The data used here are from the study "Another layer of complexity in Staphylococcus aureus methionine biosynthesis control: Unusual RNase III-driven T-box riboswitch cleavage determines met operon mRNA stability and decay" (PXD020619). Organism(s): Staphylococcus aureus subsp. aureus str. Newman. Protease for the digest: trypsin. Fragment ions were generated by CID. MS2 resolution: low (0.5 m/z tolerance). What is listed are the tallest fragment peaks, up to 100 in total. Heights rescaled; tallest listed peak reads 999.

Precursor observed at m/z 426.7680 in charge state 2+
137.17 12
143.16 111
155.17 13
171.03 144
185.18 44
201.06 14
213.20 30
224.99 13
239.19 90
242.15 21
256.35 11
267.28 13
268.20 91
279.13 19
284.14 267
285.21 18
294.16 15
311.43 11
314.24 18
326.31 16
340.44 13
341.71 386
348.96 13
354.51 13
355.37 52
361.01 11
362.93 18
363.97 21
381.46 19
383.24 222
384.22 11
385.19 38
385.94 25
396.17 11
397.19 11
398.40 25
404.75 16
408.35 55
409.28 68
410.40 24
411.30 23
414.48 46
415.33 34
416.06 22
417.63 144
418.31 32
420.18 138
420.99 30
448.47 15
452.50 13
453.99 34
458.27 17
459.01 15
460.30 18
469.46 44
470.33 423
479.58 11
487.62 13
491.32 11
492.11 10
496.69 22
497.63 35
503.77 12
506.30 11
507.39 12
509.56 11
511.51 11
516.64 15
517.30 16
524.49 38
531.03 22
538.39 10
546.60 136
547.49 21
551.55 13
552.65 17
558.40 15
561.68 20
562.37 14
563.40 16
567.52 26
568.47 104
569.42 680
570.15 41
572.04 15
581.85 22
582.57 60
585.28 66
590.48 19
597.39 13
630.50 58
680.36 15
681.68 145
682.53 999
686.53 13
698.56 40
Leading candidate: GLLVSDIK(+8) (99%)
Calculated mass: 851.5208 Da; Explained intensity: 60%; Bonds covered: 3 of 7; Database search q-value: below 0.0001; Observed mass: 851.521 Da; Residues whose order the peaks leave open: G1-L2, V4-D6, I7-K8
Peaks accounted for:
a2 143.16
b2 171.03
y2 268.20
b3 284.14
y6^2 341.71
y3 or b4 383.24
parent-H2O^2 417.63
y4 or b5 470.33
y5 569.42
b6 585.28
y6 682.53